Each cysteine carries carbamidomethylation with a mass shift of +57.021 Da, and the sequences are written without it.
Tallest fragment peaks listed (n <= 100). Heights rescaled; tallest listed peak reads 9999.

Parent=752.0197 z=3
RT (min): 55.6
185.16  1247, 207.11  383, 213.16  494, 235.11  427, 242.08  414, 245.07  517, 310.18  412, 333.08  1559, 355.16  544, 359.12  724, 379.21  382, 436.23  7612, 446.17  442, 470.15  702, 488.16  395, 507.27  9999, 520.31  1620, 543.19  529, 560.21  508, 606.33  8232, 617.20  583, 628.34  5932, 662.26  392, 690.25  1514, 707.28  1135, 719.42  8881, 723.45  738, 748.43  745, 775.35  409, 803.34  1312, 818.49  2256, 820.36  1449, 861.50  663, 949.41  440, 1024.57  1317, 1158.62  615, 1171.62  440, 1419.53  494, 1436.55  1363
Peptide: DGCLNFIEENDEVLVAGFGR (99%)
Formula: C97H148N26O34S; Matched intensity: 76%; Backbone bonds with an ion: 12 of 19; Protein match: Small ribosomal subunit protein uS12 (NEZAVI_LOCUS10070, A0A9P0HF91); Organism: Nezara viridula; Precursor neutral mass: 2253.037 Da; Order taken from the database: D1-C3, E9-E12, F18-R20
Peak assignments:
  507.27 y5
  719.42 y7
  606.33 y6
  436.23 y4
  818.49 y8
  333.08 b3
  690.25 b6-NH3
  820.36 b7
  1436.55 b12
  803.34 b7-NH3
  185.16 int. VL-CO
  707.28 b6
  359.12 int. END
  543.19 b5-NH3
  245.07 int. DE
  560.21 b5
  213.16 int. VL
  1419.53 b12-NH3
  446.17 b4
  949.41 b8
  488.16 int. EEND
  379.21 y3

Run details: The analysed material came from Nezara viridula. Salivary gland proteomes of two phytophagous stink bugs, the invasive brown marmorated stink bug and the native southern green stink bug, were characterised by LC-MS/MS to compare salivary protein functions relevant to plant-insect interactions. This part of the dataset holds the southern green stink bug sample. The sample: material: salivary glands; sex and stage: mature female; extract: soluble protein extract, trypsin digest. Proteolysis: trypsin. Instrument = Q Exactive Plus.